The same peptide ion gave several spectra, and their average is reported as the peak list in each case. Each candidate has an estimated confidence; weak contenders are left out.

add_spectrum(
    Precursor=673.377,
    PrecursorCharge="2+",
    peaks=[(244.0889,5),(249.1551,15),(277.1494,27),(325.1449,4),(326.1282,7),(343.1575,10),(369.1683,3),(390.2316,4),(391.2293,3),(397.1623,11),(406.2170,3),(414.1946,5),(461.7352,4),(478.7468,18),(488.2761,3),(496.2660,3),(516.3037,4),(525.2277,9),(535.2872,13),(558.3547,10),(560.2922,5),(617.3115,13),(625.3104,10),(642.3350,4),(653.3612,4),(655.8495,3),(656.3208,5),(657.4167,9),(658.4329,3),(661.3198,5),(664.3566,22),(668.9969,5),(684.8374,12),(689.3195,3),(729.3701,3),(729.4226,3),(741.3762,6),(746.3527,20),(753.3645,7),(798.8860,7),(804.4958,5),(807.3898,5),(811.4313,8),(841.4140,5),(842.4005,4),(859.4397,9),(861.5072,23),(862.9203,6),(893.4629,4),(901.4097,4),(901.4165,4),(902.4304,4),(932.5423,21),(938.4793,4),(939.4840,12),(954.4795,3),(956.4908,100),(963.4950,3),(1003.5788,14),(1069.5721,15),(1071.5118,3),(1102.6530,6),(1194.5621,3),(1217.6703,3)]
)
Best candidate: QDVAAGFVALQVK
Confidence in the match: confident
Calculated monoisotopic mass: 1344.7402 Da
Matched peaks: b2 244.0889; b3-H2O 325.1449; b3-NH3 326.1282; b3 343.1575; b4-NH3 397.1623; b4 414.1946; b6-NH3 525.2277; y5 558.3547; y6 657.4167; a7 661.3198; p-H2O++ 664.3566; b7 689.3195; y7 804.4958; b9-H2O 841.4140; b9-NH3 842.4005; b9 859.4397; y8 861.5072; y9 932.5423; b10-H2O 954.4795; y10 1003.5788; y11 1102.6530; y12 1217.6703

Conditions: The origin of the sample is Zea mays. Method used for fragmentation: CID.